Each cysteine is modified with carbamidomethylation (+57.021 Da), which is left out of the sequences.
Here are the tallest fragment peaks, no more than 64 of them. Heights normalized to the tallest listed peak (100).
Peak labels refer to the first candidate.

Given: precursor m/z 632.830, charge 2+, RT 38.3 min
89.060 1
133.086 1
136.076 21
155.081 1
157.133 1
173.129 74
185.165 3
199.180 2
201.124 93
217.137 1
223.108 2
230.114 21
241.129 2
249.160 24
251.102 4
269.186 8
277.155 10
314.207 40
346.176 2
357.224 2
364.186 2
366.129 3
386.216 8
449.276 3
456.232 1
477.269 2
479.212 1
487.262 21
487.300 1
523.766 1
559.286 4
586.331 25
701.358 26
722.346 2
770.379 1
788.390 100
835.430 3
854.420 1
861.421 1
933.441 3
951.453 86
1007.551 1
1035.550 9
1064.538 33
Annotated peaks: y3 (230.114); y4 (386.216); y5 (487.262); y6 (586.331); y7 (701.358); y8 (788.390); y9 (951.453); y10 (1064.538); b2 (201.124); b3 (314.207); b4 (477.269); b9 (1035.550); y8-H2O (770.379); y9-H2O (933.441); y10-H2O++ (523.766); a2 (173.129); a4 (449.276); a9 (1007.551); int PG (155.081); int YS-CO (223.108); int LY-CO (249.160); int YS (251.102); int LY (277.155); int LYS-H2O (346.176); int VTR (357.224); int LYS (364.186); int YSD (366.129); int LYSD (479.212); immonium Y (136.076)
Best match: SLLYSDVTRPGG
ID confidence: 99%
Mods: none | Elemental formula: C55H89N15O19 | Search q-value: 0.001 | Protein match: Allophycocyanin beta chain (apcB, Q01952) | Precursor neutral mass: 1263.645 Da | Peptide ends: one end was not made by the enzyme | Order not shown by the fragments: S1-L2, P10-G12

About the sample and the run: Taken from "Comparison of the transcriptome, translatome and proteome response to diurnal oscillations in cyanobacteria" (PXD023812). This sample is of Synechocystis sp. PCC 6803 substr. GT-I origin. Experimental condition: strain: PCC 6803 substrain GT-I; material: cells; medium: BG-11; setting: turbidostat photobioreactor, artificial day-night light regime, 7% CO2. Cleaved with trypsin. Note that the data were acquired on Q Exactive HF with HCD fragmentation.